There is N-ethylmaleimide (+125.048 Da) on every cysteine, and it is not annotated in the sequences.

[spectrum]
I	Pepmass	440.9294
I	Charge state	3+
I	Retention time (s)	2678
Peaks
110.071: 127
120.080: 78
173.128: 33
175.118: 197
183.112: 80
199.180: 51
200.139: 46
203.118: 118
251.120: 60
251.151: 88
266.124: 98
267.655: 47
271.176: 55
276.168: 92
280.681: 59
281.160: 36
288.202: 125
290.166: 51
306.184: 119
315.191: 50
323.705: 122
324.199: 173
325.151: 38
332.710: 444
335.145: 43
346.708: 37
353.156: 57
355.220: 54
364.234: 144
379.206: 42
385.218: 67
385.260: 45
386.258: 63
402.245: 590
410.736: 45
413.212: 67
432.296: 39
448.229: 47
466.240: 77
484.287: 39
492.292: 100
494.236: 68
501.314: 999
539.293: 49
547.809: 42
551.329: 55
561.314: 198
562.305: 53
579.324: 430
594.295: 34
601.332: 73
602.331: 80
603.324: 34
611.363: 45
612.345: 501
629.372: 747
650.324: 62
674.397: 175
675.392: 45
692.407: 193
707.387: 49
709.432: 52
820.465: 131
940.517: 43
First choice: LLHQSLQVNIR
Confidence: 0.99
Could also be: nothing close
Formula: C58H101N19O16; Calculated monoisotopic mass: 1319.7674 Da; Precursor mass error: -0.8 ppm; Share of listed intensity explained: 70%; Backbone bonds with an ion: 9 of 10; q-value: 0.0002; Order not fixed by the main ion series: none
Peak identities: 110.07 [imm. H], 175.12 [y(1)], 199.18 [a(2)], 251.15 [internal LH], 266.12 [internal HQ], 271.18 [y(2)-NH3], 281.16 [b(5)-H2O 2+], 288.20 [y(2)], 290.17 [b(5) 2+], 315.19 [y(5) 2+], 335.15 [internal HQS-H2O], 346.71 [b(6) 2+], 353.16 [internal HQS], 364.23 [b(3)], 379.21 [internal LHQ], 385.22 [y(3)-NH3], 402.25 [y(3)], 410.74 [b(7) 2+], 466.24 [internal LHQS], 484.29 [y(4)-NH3], 492.29 [b(4)], 501.31 [y(4)], 539.29 [y(9)-NH3 2+], 547.81 [y(9) 2+], 551.33 [a(5)], 561.31 [b(5)-H2O], 579.32 [b(5)], 612.35 [y(5)-NH3], 629.37 [y(5)], 674.40 [b(6)-H2O], 692.41 [b(6)], 820.47 [b(7)], 940.52 [y(8)-NH3]

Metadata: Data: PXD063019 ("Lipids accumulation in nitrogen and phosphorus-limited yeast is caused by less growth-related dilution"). The study covers Yarrowia lipolytica and Rhodotorula toruloides. Recorded for this sample: strain: IFO0880; material: cells; method: label-free data-dependent acquisition, Orbitrap Fusion Lumos. Protein cleavage by trypsin. The fragments were produced by HCD.